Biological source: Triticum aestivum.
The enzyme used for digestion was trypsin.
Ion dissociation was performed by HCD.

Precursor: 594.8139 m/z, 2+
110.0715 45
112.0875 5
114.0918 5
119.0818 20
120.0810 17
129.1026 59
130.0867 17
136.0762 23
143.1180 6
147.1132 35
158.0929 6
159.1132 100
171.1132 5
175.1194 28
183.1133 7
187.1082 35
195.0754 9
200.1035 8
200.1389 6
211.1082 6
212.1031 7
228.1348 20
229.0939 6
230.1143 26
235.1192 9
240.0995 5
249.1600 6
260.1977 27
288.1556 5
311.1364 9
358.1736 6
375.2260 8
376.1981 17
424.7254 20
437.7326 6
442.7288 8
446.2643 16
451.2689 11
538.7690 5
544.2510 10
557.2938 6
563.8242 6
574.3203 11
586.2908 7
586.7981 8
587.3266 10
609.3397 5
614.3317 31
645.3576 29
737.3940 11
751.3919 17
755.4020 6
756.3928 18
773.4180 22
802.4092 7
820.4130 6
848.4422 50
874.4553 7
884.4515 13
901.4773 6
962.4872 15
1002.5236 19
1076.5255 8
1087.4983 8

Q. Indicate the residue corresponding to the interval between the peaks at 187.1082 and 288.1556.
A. Between the peaks lies a gap of 101.0474, matching threonine (T), for which the residue mass is 101.0477.

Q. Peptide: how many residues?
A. Its length is 11 residues.

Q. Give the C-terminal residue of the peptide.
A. The residue is lysine (K).

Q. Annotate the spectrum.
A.
y1 +K 147.11
y2 +L 260.20
y3 +D 375.23
y4 +A 446.26
y5 +Q 574.32
y6 +A 645.36
y7 +Q 773.42
y8 +Q 901.48
y9 +T 1002.52
b2 +SV 187.11
b3 +T 288.16
y1-H2O 129.10
y1-NH3 130.09
y5-NH3 557.29
y7-H2O 755.40
y7-NH3 756.39
y8-NH3 884.45
y8-NH3++ 442.73
a2 159.11
int(TQQ) 358.17

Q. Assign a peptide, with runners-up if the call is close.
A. SVTQQAQADLK
Estimated probability: 99%

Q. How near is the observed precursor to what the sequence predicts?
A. m/z (calc) = 594.8146; error = -1.2 ppm.

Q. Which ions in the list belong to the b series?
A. b2 and b3.

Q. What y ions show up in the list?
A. y1, y2, y3, y4, y5, y6, y7, y8 and y9.

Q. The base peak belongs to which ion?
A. Ion: a2. m/z: 159.1132. Corresponds to the first 2 residues (SV), charge 1+, minus CO.